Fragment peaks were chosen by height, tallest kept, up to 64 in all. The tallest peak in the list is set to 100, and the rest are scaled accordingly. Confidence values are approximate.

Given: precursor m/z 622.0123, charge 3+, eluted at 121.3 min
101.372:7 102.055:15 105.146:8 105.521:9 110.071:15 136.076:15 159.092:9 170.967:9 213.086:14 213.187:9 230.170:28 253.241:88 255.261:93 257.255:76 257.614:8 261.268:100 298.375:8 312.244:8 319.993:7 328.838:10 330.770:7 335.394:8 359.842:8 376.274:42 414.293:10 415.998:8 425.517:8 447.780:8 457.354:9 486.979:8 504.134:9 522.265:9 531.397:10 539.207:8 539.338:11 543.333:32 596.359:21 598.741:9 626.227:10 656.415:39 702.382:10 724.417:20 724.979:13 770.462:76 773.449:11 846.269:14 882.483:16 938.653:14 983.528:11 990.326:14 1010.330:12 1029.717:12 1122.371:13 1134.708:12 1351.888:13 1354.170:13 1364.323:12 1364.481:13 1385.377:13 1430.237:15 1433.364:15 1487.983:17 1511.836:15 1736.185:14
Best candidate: (tmt)-AIELNPDSAQGYK(tmt) (confidence 99%)
PTMs: a TMT 6/10/11-plex tag on the N-terminus and a TMT 6/10/11-plex tag on K13 | Molecular formula: C77[13C]8H136N18[15N]2O26 | Mass error: +0.4 ppm | Share of listed intensity explained: 27% | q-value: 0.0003 | Protein: Suppressor of tumorigenicity protein 13 (MGAL_10B089954, A0A8B6DGK3) | Measured neutral mass: 1863.015 Da | Order not shown by the fragments: A1-I2, P6-D7, S8-A9
Ion assignments: E immonium = 102.06; Y immonium = 136.08; tag ion = 230.17; y1 = 376.27; b2 = 414.29; y2 = 539.34; b3 = 543.33; y3 = 596.36; b4 = 656.42; y4 = 724.42; b5 = 770.46; y6 = 882.48

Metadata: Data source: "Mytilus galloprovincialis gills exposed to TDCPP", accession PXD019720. The sample was prepared from Mytilus galloprovincialis. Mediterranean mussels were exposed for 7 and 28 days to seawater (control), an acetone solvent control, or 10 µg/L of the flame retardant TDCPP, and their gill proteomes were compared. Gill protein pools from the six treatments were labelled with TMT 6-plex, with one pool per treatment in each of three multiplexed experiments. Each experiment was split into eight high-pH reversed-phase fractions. Sample details: run type: fraction series; material: gills; mixed conditions: control, solvent control (acetone) and TDCPP 10 µg/L at 7 and 28 days; extract: high pH reversed-phase peptide fraction; fraction: fraction 4. The peptides come from proteins digested with trypsin. The mass spectrometer was LTQ Orbitrap Elite.